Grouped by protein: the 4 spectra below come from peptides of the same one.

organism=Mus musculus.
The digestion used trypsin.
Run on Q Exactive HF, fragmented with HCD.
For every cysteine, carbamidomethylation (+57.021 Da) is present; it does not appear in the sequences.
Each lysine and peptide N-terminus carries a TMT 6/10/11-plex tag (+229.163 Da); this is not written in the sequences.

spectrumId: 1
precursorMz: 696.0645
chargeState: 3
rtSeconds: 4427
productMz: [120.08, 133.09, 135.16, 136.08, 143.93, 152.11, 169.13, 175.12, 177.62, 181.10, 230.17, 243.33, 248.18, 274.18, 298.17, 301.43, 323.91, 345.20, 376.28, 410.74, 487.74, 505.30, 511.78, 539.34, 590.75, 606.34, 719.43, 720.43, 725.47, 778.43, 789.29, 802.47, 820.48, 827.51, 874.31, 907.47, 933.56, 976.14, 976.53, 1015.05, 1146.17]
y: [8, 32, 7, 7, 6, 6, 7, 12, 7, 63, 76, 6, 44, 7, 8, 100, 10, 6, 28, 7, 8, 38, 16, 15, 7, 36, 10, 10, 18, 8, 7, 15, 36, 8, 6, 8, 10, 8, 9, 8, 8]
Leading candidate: FQTITILPM[Oxidation]EQYK
Match probability: 0.99
Ions assigned:
immonium F	120.08
immonium Y	136.08
whole tag	230.17
y1	376.28
b2	505.30
y2	539.34
b3	606.34
b4	719.43
y4-H2O	778.43
b5-H2O	802.47
b5	820.48
b6	933.56
y6-CH4SO	976.53

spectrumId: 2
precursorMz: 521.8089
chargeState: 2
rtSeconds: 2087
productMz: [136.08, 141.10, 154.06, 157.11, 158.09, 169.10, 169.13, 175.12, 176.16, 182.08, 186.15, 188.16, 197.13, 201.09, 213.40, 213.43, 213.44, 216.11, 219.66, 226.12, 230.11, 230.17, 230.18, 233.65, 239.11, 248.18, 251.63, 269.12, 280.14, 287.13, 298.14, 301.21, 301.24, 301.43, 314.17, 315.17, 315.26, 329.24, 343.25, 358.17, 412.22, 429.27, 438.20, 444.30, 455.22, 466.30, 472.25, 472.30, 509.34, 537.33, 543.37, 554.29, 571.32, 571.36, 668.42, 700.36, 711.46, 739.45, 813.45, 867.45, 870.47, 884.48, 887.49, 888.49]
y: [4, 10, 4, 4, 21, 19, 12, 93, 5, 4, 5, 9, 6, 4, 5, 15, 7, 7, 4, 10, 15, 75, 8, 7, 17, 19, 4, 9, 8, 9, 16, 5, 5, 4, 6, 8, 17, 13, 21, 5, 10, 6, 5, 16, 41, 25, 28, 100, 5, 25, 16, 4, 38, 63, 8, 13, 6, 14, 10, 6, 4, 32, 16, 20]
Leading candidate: LEVPAER
Match probability: 0.99
Ions assigned:
PA-CO internal	141.10
y1-H2O	157.11
y1-NH3	158.09
PA internal	169.10
VP-CO internal	169.13
y1	175.12
VP internal	197.13
AE internal	201.09
whole tag	230.17
y2-NH3	287.13
PAE internal	298.14
a1	315.26
b1	343.25
y3-NH3	358.17
a2	444.30
y4-NH3	455.22
y4	472.25
b2	472.30
a3	543.37
y5-NH3	554.29
y5	571.32
b3	571.36
b4	668.42
y6	700.36
a5	711.46
b5	739.45

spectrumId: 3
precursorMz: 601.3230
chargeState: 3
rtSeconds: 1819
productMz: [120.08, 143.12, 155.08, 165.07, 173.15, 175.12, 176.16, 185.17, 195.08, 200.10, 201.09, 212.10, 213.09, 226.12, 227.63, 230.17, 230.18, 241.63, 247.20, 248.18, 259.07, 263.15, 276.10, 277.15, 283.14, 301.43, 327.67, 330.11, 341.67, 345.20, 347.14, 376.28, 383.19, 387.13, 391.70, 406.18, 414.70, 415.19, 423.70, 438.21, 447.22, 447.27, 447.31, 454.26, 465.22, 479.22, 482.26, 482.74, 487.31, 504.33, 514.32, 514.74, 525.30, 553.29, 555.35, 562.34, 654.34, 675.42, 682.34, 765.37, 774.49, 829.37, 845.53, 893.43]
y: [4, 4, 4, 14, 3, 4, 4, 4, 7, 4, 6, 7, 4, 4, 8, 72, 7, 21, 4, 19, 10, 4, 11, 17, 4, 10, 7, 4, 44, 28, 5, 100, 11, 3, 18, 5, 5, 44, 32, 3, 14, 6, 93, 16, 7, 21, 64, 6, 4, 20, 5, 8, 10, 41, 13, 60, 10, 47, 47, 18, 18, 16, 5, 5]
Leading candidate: DHAEM[Oxidation]QAVIDAK
Match probability: 0.99
Ions assigned:
QA internal	200.10
AE internal	201.09
whole tag	230.17
b2++	241.63
M[Oxidation]Q internal	276.10
b3++	277.15
b4++	341.67
b1	345.20
M[Oxidation]QA internal	347.14
y1	376.28
b5-H2O++	406.18
b5++	415.19
y2	447.31
a2	454.26
b6++	479.22
b2	482.26
b7++	514.74
a3	525.30
b3	553.29
y3	562.34
a4	654.34
y4	675.42
b4	682.34
b5-CH4SO	765.37
y5	774.49
b5	829.37
y6	845.53
b6-CH4SO	893.43

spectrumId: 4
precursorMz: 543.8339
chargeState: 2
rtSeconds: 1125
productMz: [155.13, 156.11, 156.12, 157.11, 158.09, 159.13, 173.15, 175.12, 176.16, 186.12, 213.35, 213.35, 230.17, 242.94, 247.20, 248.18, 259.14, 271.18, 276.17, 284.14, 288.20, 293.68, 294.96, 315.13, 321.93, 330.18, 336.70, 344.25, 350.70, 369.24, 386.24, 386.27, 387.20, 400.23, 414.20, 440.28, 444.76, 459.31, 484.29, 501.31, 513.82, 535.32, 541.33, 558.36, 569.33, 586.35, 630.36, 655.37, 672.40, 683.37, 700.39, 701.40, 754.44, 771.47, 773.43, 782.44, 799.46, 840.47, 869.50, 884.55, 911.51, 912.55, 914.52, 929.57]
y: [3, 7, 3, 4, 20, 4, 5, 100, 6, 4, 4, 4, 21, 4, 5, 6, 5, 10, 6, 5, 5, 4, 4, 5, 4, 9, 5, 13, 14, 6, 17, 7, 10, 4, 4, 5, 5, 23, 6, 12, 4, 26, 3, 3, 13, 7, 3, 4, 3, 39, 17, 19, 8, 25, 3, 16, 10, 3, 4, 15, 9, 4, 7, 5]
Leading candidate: RAENVLR
Match probability: 0.99
Ions assigned:
y1-H2O	157.11
y1-NH3	158.09
y1	175.12
whole tag	230.17
y2-NH3	271.18
y2	288.20
AEN internal	315.13
b4++	350.70
b1	386.27
b5++	400.23
AENV internal	414.20
b2-NH3	440.28
y4-NH3	484.29
y4	501.31
precursor-NH3++	535.32
a3	558.36
b3-NH3	569.33
b3	586.35
y5	630.36
a4	672.40
b4-NH3	683.37
b4	700.39
y6	701.40
a5	771.47
b5-NH3	782.44
b5	799.46
a6	884.55
b6	912.55

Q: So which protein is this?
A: RAS protein activator like 2 (Rasal2, E9PW37).

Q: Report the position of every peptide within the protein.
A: LEVPAER (151-157), RAENVLR (313-319), FQTITILPMEQYK (437-449), DHAEMQAVIDAK (1214-1225).

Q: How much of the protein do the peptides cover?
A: Sequence coverage is 3% (39 of 1286 residues).